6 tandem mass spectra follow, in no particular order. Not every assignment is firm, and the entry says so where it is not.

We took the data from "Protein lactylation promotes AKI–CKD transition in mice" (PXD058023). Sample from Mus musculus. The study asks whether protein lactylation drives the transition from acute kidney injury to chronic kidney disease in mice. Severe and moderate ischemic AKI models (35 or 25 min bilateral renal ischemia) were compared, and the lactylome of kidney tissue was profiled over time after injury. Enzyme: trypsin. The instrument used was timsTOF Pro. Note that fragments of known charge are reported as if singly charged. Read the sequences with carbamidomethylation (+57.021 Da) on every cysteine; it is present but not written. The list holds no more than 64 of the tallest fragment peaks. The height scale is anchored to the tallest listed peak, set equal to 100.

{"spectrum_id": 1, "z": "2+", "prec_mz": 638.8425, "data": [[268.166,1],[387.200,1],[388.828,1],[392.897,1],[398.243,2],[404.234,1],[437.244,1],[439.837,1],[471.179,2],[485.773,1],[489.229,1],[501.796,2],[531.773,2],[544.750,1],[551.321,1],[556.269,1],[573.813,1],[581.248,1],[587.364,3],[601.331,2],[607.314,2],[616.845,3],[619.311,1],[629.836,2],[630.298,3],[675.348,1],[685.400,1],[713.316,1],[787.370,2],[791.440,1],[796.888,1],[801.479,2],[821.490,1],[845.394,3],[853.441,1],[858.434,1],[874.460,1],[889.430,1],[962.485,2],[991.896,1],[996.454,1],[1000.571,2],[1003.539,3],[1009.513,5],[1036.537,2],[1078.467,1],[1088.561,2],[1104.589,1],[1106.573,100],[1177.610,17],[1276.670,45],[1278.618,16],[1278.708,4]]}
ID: VAPDEK[+86.0368]YVAAK
Certainty: 85%
Annotation: 551.321 is y5 | 1009.513 is y8 | 1106.573 is y9 | 1177.610 is y10 | 268.166 is b3 | 889.430 is b7 | 1088.561 is y9-H2O | 629.836 is parent-H2O++

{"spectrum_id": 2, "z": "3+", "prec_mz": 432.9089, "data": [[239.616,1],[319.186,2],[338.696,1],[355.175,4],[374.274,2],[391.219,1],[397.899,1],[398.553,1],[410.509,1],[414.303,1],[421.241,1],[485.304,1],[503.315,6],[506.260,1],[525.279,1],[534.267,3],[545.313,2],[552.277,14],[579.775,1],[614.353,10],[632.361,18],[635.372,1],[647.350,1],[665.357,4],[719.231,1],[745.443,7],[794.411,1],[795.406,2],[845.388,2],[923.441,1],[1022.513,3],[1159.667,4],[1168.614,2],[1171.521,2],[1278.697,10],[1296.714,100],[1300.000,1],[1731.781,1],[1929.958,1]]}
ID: HAEK[+86.0368]IEEVKK
Certainty: 90%
Annotation: 374.274 is y3 | 503.315 is y4 | 632.361 is y5 | 745.443 is y6 | 1159.667 is y9 | 552.277 is b4 | 665.357 is b5 | 794.411 is b6 | 923.441 is b7 | 1022.513 is b8 | 485.304 is y4-H2O | 614.353 is y5-H2O | 534.267 is b4-H2O | 647.350 is b5-H2O | 1296.714 is parent

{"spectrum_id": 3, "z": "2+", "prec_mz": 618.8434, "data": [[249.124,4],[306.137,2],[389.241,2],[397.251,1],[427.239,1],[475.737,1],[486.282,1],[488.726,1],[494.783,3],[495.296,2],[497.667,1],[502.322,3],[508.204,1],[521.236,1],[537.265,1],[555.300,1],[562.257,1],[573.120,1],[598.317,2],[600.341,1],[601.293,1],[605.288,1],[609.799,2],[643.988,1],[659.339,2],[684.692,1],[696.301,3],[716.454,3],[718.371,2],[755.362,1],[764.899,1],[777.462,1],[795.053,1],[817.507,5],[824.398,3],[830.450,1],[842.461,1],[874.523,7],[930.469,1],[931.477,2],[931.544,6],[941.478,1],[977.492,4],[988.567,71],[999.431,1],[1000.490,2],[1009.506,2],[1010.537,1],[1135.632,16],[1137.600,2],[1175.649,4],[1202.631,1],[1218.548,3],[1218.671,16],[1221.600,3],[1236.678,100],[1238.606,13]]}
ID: TFGGGTK[+86.0368]LEIK
Certainty: 80%
Other possibilities: TFGGGTK[+86.0368]LELK, 10%
Annotation for the leading candidate: 389.241 is y3 | 502.322 is y4 | 716.454 is y5 | 817.507 is y6 | 874.523 is y7 | 931.544 is y8 | 988.567 is y9 | 494.783 is y9++ | 1135.632 is y10 | 249.124 is b2 | 521.236 is b6 | 977.492 is b9 | 830.450 is b8-H2O | 1236.678 is parent

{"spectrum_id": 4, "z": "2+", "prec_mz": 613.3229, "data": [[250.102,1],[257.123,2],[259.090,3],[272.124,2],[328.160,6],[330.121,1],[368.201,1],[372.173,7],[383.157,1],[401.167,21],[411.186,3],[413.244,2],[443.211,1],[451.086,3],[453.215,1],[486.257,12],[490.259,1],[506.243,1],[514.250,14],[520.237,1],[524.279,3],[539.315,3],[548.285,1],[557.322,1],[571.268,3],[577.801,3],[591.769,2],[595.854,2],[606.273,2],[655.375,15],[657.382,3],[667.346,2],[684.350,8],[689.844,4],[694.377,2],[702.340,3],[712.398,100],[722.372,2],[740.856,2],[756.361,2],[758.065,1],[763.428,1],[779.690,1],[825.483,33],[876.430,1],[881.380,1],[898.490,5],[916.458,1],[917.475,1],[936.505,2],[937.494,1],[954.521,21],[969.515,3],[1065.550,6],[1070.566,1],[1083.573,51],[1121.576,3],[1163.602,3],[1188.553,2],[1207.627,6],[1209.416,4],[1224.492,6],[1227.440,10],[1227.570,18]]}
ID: AAEEIGIK[+86.0368]ATH
Certainty: 90%
Annotation: 257.123 is y2 | 328.160 is y3 | 655.375 is y5 | 712.398 is y6 | 825.483 is y7 | 413.244 is y7++ | 954.521 is y8 | 1083.573 is y9 | 577.801 is y10++ | 272.124 is b3 | 401.167 is b4 | 514.250 is b5 | 571.268 is b6 | 684.350 is b7 | 898.490 is b8 | 969.515 is b9 | 1070.566 is b10 | 524.279 is y4-H2O | 694.377 is y6-H2O | 936.505 is y8-H2O | 937.494 is y8-NH3 | 1065.550 is y9-H2O | 383.157 is b4-H2O | 486.257 is a5 | 259.090 is int. EE | 372.173 is int. EEI | 443.211 is int. AEEI

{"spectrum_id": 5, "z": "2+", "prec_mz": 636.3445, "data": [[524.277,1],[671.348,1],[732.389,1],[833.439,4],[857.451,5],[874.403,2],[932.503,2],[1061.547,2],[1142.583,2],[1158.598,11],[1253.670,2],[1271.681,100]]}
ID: LPEVTK[+86.0368]DVER
Certainty: 80%
Annotation: 732.389 is y5 | 833.439 is y6 | 932.503 is y7 | 1061.547 is y8 | 1158.598 is y9 | 1271.681 is parent

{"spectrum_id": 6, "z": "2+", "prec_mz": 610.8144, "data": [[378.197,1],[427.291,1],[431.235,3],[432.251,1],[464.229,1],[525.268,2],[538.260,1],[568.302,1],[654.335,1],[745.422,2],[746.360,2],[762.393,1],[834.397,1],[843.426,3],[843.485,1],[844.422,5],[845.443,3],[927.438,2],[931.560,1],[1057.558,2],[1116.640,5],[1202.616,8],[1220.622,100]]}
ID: YK[+86.0368]FQHHFK
Certainty: 40%
Annotation: 431.235 is y3 | 568.302 is y4 | 843.426 is y6 | 1057.558 is y7 | 378.197 is b2 | 525.268 is b3 | 927.438 is b6 | 464.229 is b6++ | 1220.622 is parent